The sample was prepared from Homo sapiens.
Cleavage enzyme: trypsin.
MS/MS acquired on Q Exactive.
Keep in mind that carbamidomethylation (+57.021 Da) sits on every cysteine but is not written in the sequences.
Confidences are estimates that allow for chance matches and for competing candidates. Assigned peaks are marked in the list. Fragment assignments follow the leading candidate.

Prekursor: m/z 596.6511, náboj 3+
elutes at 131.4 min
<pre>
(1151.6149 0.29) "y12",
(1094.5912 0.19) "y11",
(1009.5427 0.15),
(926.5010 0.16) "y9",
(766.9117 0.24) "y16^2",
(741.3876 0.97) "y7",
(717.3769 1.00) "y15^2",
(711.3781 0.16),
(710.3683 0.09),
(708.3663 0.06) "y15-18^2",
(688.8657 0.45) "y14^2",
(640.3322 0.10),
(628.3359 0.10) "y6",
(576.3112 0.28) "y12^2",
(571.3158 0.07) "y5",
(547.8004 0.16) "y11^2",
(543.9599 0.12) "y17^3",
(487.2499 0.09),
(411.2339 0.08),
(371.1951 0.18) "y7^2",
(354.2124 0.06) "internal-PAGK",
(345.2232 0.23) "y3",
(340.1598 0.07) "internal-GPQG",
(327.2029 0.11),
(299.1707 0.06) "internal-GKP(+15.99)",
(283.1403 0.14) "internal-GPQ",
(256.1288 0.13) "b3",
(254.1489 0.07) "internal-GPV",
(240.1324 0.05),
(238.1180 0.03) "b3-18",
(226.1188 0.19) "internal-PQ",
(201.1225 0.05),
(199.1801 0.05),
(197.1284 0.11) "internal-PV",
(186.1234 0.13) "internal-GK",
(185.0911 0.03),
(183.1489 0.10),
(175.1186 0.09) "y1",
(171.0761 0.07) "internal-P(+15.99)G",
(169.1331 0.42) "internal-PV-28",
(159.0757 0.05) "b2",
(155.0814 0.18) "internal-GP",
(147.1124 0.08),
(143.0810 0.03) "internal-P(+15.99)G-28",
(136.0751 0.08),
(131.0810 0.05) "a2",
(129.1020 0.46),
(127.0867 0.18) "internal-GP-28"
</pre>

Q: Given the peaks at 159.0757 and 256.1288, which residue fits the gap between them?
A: A gap of 97.0531 fits proline (P), residue mass 97.0528.

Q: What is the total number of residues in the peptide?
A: Residues: 19.

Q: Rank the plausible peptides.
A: TGPVGPQGPAGKP(+15.99)GPEGLR
Confidence in the match: high, 90%